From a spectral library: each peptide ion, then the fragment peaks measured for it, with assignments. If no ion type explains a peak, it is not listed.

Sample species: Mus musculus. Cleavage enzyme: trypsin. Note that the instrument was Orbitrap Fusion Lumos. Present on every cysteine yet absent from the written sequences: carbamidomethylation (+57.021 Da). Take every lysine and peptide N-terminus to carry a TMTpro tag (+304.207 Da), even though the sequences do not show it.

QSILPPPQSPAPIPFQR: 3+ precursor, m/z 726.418
120.080 [976] "imm(F)";
141.101 [495] "PA-CO internal";
167.117 [595] "PP-CO internal";
169.096 [495] "PA internal";
175.118 [2126] "y(1)";
195.112 [679] "PP internal";
226.117 [1753] "PQ internal";
286.150 [572] "y(2)-NH3";
305.213 [2039] "cleaved tag";
313.149 [859] "PQS internal";
323.170 [1129] "PPQ internal";
373.185 [622] "PFQ internal";
410.201 [939] "PPQS internal";
420.223 [912] "PPPQ internal";
433.271 [3181] "b(1)";
492.308 [823] "a(2)";
502.293 [1940] "b(2)-H2O";
507.254 [503] "PPPQS internal";
520.303 [7129] "b(2)";
530.270 [2148] "y(4)-NH3";
547.297 [4731] "y(4)";
605.392 [3491] "a(3)";
615.376 [2269] "b(3)-H2O";
633.387 [10000] "b(3)";
718.476 [869] "a(4)";
746.471 [9385] "b(4)";
757.433 [4651] "y(6)";
828.471 [965] "y(7)";
925.522 [8125] "y(8)";
1012.554 [4653] "y(9)";
1123.588 [693] "y(10)-NH3";
1140.610 [1044] "y(10)";
1237.664 [6245] "y(11)";
1334.717 [6592] "y(12)";
1431.766 [1008] "y(13)"
ID confidence: 0.99

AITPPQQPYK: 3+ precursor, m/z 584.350
136.075 [4082] "imm(Y)";
195.112 [760] "PP internal";
226.118 [1452] "PQ internal";
305.214 [4417] "cleaved tag";
323.171 [2019] "PPQ internal";
348.256 [1309] "a(1)";
354.176 [1317] "PQQ internal";
376.251 [6211] "b(1)";
451.229 [1587] "PPQQ internal";
451.319 [9671] "y(1)";
461.339 [711] "a(2)";
489.334 [6155] "b(2)";
562.387 [666] "a(3)";
572.372 [6040] "b(3)-H2O";
590.382 [10000] "b(3)";
614.382 [3489] "y(2)";
669.424 [497] "b(4)-H2O";
711.434 [7103] "y(3)";
821.481 [801] "y(4)-H2O";
822.464 [629] "y(4)-NH3"
ID confidence: 0.99

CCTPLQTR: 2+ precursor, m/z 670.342
158.092 [4509] "y(1)-NH3";
175.118 [10000] "y(1)";
259.139 [1726] "y(2)-NH3";
276.166 [2321] "y(2)";
305.213 [1703] "cleaved tag";
339.202 [5820] "PLQ internal";
387.198 [2187] "y(3)-NH3";
404.224 [1237] "y(3)";
440.249 [1749] "TPLQ internal";
465.244 [4512] "b(1)";
597.278 [1264] "a(2)";
597.334 [4936] "y(5)-NH3";
614.360 [6644] "y(5)";
625.274 [2966] "b(2)";
698.327 [2569] "a(3)";
708.311 [1931] "b(3)-H2O";
715.408 [2155] "y(6)";
726.322 [5693] "b(3)";
875.439 [3226] "y(7)";
908.462 [1935] "a(5)";
936.457 [1710] "b(5)"
ID confidence: 0.99

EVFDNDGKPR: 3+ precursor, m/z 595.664
120.080 [1462] "imm(F)";
158.092 [801] "y(1)-NH3";
175.119 [3082] "y(1)";
255.145 [2773] "y(2)-NH3";
272.171 [2377] "y(2)";
305.214 [4782] "cleaved tag";
406.261 [702] "a(1)";
434.256 [3222] "b(1)";
438.764 [855] "y(5)++";
487.272 [672] "y(6)-NH3++";
505.328 [811] "a(2)";
533.324 [1905] "b(2)";
680.392 [858] "b(3)";
761.494 [10000] "y(4)";
795.419 [2356] "b(4)";
876.518 [669] "y(5)";
990.562 [3831] "y(6)";
1024.486 [1395] "b(6)";
1105.589 [689] "y(7)";
1252.655 [1251] "y(8)";
1784.977 [1843] "precursor"
ID confidence: 0.99

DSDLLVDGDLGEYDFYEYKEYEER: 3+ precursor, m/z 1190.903
120.080 [919] "imm(F)";
136.075 [2078] "imm(Y)";
175.118 [3151] "y(1)";
213.159 [500] "LV internal";
304.160 [3050] "y(2)";
305.213 [1605] "cleaved tag";
387.150 [528] "VDGD internal";
420.240 [2241] "b(1)";
596.266 [1773] "y(4)";
622.299 [10000] "b(3)";
707.386 [863] "a(4)";
725.310 [1029] "y(5)";
735.382 [7089] "b(4)";
820.471 [1016] "a(5)";
848.465 [6228] "b(5)";
947.535 [1196] "b(6)";
1062.562 [779] "b(7)";
1234.610 [1029] "b(9)";
1320.678 [787] "y(7)"
ID confidence: 0.99